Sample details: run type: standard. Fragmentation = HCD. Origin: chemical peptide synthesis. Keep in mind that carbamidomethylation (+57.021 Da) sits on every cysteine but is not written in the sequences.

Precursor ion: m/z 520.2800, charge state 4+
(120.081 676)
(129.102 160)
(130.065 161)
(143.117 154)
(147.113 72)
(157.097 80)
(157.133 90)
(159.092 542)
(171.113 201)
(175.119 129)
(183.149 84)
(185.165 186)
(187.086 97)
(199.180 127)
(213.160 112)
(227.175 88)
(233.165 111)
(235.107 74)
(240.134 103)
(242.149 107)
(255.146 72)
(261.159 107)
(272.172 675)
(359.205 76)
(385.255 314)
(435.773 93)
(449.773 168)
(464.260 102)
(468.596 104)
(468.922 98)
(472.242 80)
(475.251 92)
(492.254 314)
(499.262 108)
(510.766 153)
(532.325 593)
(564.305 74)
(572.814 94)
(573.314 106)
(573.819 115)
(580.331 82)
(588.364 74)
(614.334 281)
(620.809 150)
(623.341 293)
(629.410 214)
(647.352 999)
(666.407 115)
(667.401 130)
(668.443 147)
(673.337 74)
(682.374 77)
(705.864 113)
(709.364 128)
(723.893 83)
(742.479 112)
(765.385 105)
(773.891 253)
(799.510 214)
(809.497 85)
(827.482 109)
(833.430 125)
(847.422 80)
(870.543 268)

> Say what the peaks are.
175.12 y1 +R
272.17 y2 +P
385.26 y3 +L
532.33 y4 +F
647.35 y5 +D
833.43 y6 +W
492.25 b5
359.21 b7^2+ +PK
572.81 b10^2+ +WLQ
623.34 b11^2+ +T
773.89 b13^2+ +WD
847.42 b14^2+ +F
255.15 y2-17
564.31 b10-17^2+
614.33 b11-18^2+
765.39 b13-17^2+
157.10 a2
464.26 a5
233.17 internal-FL-28
242.15 internal-LQ
261.16 internal-FL
120.08 imm(F)
159.09 imm(W)
573.31 b10^2+ M+1
573.82 b10^2+ M+2

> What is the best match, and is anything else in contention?
SPGHLPKWLQTWDFLPR - 0.99

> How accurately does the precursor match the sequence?
The computed m/z is 520.2797; the error is therefore +0.5 ppm.

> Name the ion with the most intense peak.
That's y5 at m/z 647.352, in other words the last 5 residues (DFLPR), charge 1+.

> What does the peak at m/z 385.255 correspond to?
Peak at m/z 385.255, assigned y3: the last 3 residues (LPR), charge 1+.